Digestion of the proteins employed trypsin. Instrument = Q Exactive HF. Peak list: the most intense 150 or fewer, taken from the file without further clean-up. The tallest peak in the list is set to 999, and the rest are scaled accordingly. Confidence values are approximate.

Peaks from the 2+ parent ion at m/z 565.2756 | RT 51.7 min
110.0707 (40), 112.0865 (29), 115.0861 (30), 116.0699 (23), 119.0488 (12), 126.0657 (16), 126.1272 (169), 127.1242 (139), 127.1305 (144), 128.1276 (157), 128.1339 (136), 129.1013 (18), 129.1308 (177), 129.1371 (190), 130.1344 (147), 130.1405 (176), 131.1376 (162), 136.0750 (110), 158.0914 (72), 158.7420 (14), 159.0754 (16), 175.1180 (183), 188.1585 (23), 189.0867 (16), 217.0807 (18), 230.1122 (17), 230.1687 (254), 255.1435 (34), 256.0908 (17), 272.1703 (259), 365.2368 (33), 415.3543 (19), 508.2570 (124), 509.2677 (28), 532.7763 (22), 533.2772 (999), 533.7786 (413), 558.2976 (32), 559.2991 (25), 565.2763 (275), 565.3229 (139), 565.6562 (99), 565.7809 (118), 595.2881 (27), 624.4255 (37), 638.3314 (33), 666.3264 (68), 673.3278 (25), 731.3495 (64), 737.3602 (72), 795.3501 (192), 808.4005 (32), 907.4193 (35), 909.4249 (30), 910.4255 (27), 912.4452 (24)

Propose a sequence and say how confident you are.
1. (tmt)-YDSAAAM(ox)R - 99%

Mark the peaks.
175.1180: y1
508.2570: b2
595.2881: b3
666.3264: b4
737.3602: b5
808.4005: b6
158.0914: y1-NH3
558.2976: y6-CH4SO
365.2368: a1
638.3314: a4
533.2772: precursor-CH4SO++
565.2763: precursor++
230.1122: internal SAA
112.0865: imm R-NH3
136.0750: imm Y
230.1687: cleaved tag
126.1272: reporter
127.1242: reporter
127.1305: reporter
128.1276: reporter
128.1339: reporter
129.1308: reporter
129.1371: reporter
130.1344: reporter
130.1405: reporter
131.1376: reporter
533.7786: precursor-CH4SO++ M+1
565.7809: precursor++ M+1

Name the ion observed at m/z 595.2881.
mz=595.2881; ion=b3; description=the first 3 residues (YDS), charge 1+

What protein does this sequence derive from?
Protein Wnt-5a (Wnt5a, P22725, Mus musculus), residues 270 to 277; number of other genes with the same peptide: 3.

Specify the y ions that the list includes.
y1.